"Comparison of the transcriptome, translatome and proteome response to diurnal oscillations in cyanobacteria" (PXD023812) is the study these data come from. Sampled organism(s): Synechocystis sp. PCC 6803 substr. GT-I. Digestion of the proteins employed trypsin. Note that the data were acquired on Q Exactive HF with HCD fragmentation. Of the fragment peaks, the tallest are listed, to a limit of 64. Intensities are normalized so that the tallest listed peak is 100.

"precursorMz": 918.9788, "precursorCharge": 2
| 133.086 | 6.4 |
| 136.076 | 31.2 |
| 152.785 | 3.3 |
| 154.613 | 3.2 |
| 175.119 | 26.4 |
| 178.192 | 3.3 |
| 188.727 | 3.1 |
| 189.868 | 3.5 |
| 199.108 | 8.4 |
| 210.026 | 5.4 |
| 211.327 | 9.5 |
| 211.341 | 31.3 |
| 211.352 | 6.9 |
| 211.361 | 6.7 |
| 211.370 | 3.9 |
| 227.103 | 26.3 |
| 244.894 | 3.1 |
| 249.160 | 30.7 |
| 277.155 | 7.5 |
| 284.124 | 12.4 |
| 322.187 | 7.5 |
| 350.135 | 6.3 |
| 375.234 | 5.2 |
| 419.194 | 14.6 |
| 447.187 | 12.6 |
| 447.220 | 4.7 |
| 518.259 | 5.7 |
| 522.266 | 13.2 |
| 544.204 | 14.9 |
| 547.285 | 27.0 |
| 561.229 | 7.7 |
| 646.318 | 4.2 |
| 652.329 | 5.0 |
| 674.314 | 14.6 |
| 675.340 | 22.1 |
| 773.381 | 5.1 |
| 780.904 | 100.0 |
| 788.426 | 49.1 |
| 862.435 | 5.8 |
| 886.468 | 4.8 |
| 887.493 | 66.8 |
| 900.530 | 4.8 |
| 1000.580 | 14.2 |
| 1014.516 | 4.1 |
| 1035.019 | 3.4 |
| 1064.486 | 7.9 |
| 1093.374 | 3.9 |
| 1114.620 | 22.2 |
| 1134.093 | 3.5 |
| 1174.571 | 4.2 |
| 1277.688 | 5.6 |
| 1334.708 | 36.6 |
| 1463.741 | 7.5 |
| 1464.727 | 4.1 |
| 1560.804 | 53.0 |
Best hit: IYPEGYNIVLQGDVTR 0.99
Modifications: none; Calculated mass: 1835.9418 Da; Backbone bonds with an ion: 13 of 15; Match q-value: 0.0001; From protein: Chromosome partition protein Smc (smc, P73340); Location: 152-167; Residues the ladder does not order: G12-D13, V14-T15
Marked peaks:
| 133.086 | 6.4 | [n/a]
| 136.076 | 31.2 | [imm(Y)]
| 152.785 | 3.3 | [n/a]
| 154.613 | 3.2 | [n/a]
| 175.119 | 26.4 | [y1+]
| 178.192 | 3.3 | [n/a]
| 188.727 | 3.1 | [n/a]
| 189.868 | 3.5 | [n/a]
| 199.108 | 8.4 | [internal PE-CO]
| 210.026 | 5.4 | [n/a]
| 211.327 | 9.5 | [n/a]
| 211.341 | 31.3 | [n/a]
| 211.352 | 6.9 | [n/a]
| 211.361 | 6.7 | [n/a]
| 211.370 | 3.9 | [n/a]
| 227.103 | 26.3 | [internal PE]
| 244.894 | 3.1 | [n/a]
| 249.160 | 30.7 | [a2+]
| 277.155 | 7.5 | [b2+]
| 284.124 | 12.4 | [internal PEG]
| 322.187 | 7.5 | [n/a]
| 350.135 | 6.3 | [internal EGY]
| 375.234 | 5.2 | [y3+]
| 419.194 | 14.6 | [n/a]
| 447.187 | 12.6 | [internal YPEG]
| 447.220 | 4.7 | [n/a]
| 518.259 | 5.7 | [n/a]
| 522.266 | 13.2 | [n/a]
| 544.204 | 14.9 | [n/a]
| 547.285 | 27.0 | [y5+]
| 561.229 | 7.7 | [internal PEGYN]
| 646.318 | 4.2 | [n/a]
| 652.329 | 5.0 | [n/a]
| 674.314 | 14.6 | [internal PEGYNI]
| 675.340 | 22.1 | [y6+]
| 773.381 | 5.1 | [n/a]
| 780.904 | 100.0 | [y14++]
| 788.426 | 49.1 | [y7+]
| 862.435 | 5.8 | [y15++]
| 886.468 | 4.8 | [n/a]
| 887.493 | 66.8 | [y8+]
| 900.530 | 4.8 | [n/a]
| 1000.580 | 14.2 | [y9+]
| 1014.516 | 4.1 | [n/a]
| 1035.019 | 3.4 | [n/a]
| 1064.486 | 7.9 | [n/a]
| 1093.374 | 3.9 | [n/a]
| 1114.620 | 22.2 | [y10+]
| 1134.093 | 3.5 | [n/a]
| 1174.571 | 4.2 | [n/a]
| 1277.688 | 5.6 | [y11+]
| 1334.708 | 36.6 | [y12+]
| 1463.741 | 7.5 | [y13+]
| 1464.727 | 4.1 | [n/a]
| 1560.804 | 53.0 | [y14+]